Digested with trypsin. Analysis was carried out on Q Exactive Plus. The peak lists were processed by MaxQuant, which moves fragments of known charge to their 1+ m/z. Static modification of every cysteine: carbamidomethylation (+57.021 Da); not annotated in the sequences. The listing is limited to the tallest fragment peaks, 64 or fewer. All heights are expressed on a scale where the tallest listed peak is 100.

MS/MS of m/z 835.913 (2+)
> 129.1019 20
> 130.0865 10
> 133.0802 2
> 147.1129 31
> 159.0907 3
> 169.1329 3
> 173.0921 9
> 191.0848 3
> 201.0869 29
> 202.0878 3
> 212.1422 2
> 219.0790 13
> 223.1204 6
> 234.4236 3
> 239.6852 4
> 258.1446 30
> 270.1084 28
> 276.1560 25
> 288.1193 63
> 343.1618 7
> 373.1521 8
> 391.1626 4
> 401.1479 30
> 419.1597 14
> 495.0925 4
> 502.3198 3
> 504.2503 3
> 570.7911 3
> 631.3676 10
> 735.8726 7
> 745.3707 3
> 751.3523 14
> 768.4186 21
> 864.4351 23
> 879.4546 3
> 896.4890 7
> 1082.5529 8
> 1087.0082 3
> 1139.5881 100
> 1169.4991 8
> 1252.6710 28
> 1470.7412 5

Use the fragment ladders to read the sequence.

From precursor m/z 835.913 and charge 2+, the neutral mass comes to 1669.811 Da.

From the C-terminus, the y series, with water plus one proton (19.018) as its origin:
y1 147.1129: +128.0951 = K
y2 276.1560: +129.0431 = E
y4 502.3198: +226.1638 = perhaps L/I + L/I
y5 631.3676: +129.0478 = E
y6 768.4186: +137.0510 = H
y7 896.4890: +128.0704 = Q
y8 1082.5529: +186.0639 = W
y9 1139.5881: +57.0352 = G
y10 1252.6710: +113.0829 = L/I
y12 1470.7412: +218.0702 = possibly A + M(+15.99), or M + S (order not shown)
Final y -> MH+: 200.08 = possibly A + E (order not shown)

Start at 1.007 (a proton) and follow the b series from the N-terminus:
b2 201.0869: +200.0796 = possibly A + E (order not shown)
b3 288.1193: +87.0324 = S
b4 419.1597: +131.0404 = M
b(n) 1169.4991: +750.3394 = an unread stretch

Partial sequence: [200.0796 Da]SMLGWQHE[226.1638 Da]EK. Each L may be isoleucine.

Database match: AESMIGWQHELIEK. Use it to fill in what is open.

AE weighs 200.080, for the gap of 200.0796.
LI weighs 226.168, for the gap of 226.1638.
Total: 1669.813 Da calculated, 1669.811 Da from the precursor.

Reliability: 99%
Peak labels:
1139.5881: y9
288.1193: b3
147.1129: y1
401.1479: b4-H2O
258.1446: y2-H2O
201.0869: b2
270.1084: b3-H2O
1252.6710: y10
276.1560: y2
768.4186: y6
129.1019: y1-H2O
419.1597: b4
219.0790: internal SM
130.0865: y1-NH3
631.3676: y5
173.0921: a2
1082.5529: y8
1169.4991: b10
896.4890: y7
735.8726: y12 2+
1470.7412: y12
391.1626: a4
879.4546: y7-NH3
502.3198: y4
159.0907: Imm-W
191.0848: internal SM-CO
202.0878: b2 13C